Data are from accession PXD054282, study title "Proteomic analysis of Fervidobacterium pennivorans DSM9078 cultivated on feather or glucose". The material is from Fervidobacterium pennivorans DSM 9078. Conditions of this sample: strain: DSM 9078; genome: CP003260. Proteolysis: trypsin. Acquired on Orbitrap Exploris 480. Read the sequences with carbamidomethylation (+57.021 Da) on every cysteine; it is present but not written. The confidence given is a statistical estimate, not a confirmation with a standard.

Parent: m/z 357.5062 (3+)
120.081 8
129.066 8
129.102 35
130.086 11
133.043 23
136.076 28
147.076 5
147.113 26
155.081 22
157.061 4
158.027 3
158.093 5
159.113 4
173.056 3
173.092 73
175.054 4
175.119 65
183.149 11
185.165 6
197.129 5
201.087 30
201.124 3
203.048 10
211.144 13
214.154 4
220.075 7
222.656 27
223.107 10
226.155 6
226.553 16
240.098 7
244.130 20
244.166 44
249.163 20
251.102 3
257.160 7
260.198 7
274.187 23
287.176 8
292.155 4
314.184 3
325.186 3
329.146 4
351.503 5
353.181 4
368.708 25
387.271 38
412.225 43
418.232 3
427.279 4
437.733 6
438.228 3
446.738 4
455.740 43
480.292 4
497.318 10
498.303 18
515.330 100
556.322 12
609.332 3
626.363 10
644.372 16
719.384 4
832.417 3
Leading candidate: CSSYEIRR
Chance of being right: 0.99
Modified residues: only the fixed ones
Elemental formula: C43H71N15O15S
Calculated monoisotopic mass: 1069.4975 Da
Protein: Mg chelatase-related protein (Ferpe_0865, H9UBT6)
Precursor neutral mass: 1069.497 Da
Fragment ions: [(175.119, "y1 +R"), (222.656, "y3++ +IR"), (287.176, "y4++ +E"), (368.708, "y5++ +Y"), (412.225, "y6++ +S"), (455.740, "y7++ +S"), (158.093, "y1-NH3"), (427.279, "y3-NH3"), (556.322, "y4-NH3"), (719.384, "y5-NH3"), (446.738, "y7-H2O++"), (133.043, "a1"), (220.075, "a2"), (351.503, "precursor-H2O+++"), (136.076, "immonium Y")]